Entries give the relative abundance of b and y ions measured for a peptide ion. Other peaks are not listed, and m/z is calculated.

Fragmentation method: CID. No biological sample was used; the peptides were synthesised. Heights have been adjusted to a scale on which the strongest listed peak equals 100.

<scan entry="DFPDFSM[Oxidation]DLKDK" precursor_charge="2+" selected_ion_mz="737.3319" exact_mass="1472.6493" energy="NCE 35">
<msms>
<pt MZ="262.140" I="1" assignment="y2"/>
<pt MZ="263.103" I="2" assignment="b2"/>
<pt MZ="360.155" I="1" assignment="b3"/>
<pt MZ="390.235" I="1" assignment="y3"/>
<pt MZ="475.182" I="1" assignment="b4"/>
<pt MZ="500.244" I="4" assignment="y8²⁺"/>
<pt MZ="503.319" I="4" assignment="y4"/>
<pt MZ="557.758" I="1" assignment="y9²⁺"/>
<pt MZ="606.284" I="100" assignment="y10²⁺"/>
<pt MZ="618.346" I="1" assignment="y5"/>
<pt MZ="622.251" I="2" assignment="b5"/>
<pt MZ="679.818" I="39" assignment="y11²⁺"/>
<pt MZ="709.283" I="4" assignment="b6"/>
<pt MZ="765.381" I="2" assignment="y6"/>
<pt MZ="852.413" I="6" assignment="y7"/>
<pt MZ="971.345" I="2" assignment="b8"/>
<pt MZ="999.482" I="10" assignment="y8"/>
<pt MZ="1084.429" I="2" assignment="b9"/>
<pt MZ="1114.509" I="4" assignment="y9"/>
<pt MZ="1211.561" I="9" assignment="y10"/>
<pt MZ="1212.524" I="4" assignment="b10"/>
<pt MZ="1327.551" I="2" assignment="b11"/>
</msms>
</scan>

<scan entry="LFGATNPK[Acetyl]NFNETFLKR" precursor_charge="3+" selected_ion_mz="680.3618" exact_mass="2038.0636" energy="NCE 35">
<msms>
<pt MZ="261.160" I="4" assignment="b2"/>
<pt MZ="318.181" I="1" assignment="b3"/>
<pt MZ="718.388" I="10" assignment="y11²⁺"/>
<pt MZ="775.410" I="4" assignment="y12²⁺"/>
<pt MZ="825.934" I="10" assignment="y13²⁺"/>
<pt MZ="861.452" I="4" assignment="y14²⁺"/>
<pt MZ="889.963" I="100" assignment="y15²⁺"/>
<pt MZ="963.497" I="8" assignment="y16²⁺"/>
</msms>
</scan>

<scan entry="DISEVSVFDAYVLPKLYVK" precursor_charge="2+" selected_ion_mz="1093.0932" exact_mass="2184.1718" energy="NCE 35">
<msms>
<pt MZ="316.150" I="2" assignment="b3"/>
<pt MZ="409.245" I="8" assignment="y3"/>
<pt MZ="445.193" I="5" assignment="b4"/>
<pt MZ="522.329" I="9" assignment="y4"/>
<pt MZ="544.261" I="12" assignment="b5"/>
<pt MZ="561.850" I="2" assignment="y9²⁺"/>
<pt MZ="597.368" I="2" assignment="y10²⁺"/>
<pt MZ="631.293" I="7" assignment="b6"/>
<pt MZ="650.424" I="4" assignment="y5"/>
<pt MZ="728.416" I="4" assignment="y12²⁺"/>
<pt MZ="730.362" I="11" assignment="b7"/>
<pt MZ="747.476" I="100" assignment="y6"/>
<pt MZ="777.950" I="4" assignment="y13²⁺"/>
<pt MZ="821.466" I="21" assignment="y14²⁺"/>
<pt MZ="832.432" I="1" assignment="b15²⁺"/>
<pt MZ="860.560" I="67" assignment="y7"/>
<pt MZ="871.000" I="14" assignment="y15²⁺"/>
<pt MZ="877.430" I="10" assignment="b8"/>
<pt MZ="935.522" I="6" assignment="y16²⁺"/>
<pt MZ="959.629" I="39" assignment="y8"/>
<pt MZ="970.506" I="3" assignment="b17²⁺"/>
<pt MZ="979.038" I="27" assignment="y17²⁺"/>
<pt MZ="992.457" I="8" assignment="b9"/>
<pt MZ="1035.580" I="20" assignment="y18²⁺"/>
<pt MZ="1063.494" I="9" assignment="b10"/>
<pt MZ="1122.692" I="39" assignment="y9"/>
<pt MZ="1193.729" I="54" assignment="y10"/>
<pt MZ="1226.558" I="10" assignment="b11"/>
<pt MZ="1308.756" I="50" assignment="y11"/>
<pt MZ="1325.626" I="13" assignment="b12"/>
<pt MZ="1438.710" I="12" assignment="b13"/>
<pt MZ="1455.825" I="100" assignment="y12"/>
<pt MZ="1554.893" I="17" assignment="y13"/>
<pt MZ="1641.925" I="38" assignment="y14"/>
<pt MZ="1740.994" I="3" assignment="y15"/>
<pt MZ="1776.942" I="7" assignment="b16"/>
<pt MZ="1940.005" I="4" assignment="b17"/>
</msms>
</scan>

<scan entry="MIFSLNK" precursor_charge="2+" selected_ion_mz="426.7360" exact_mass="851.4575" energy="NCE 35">
<msms>
<pt MZ="245.132" I="29" assignment="b2"/>
<pt MZ="374.240" I="1" assignment="y3"/>
<pt MZ="392.200" I="4" assignment="b3"/>
<pt MZ="461.272" I="7" assignment="y4"/>
<pt MZ="608.340" I="100" assignment="y5"/>
<pt MZ="721.424" I="10" assignment="y6"/>
</msms>
</scan>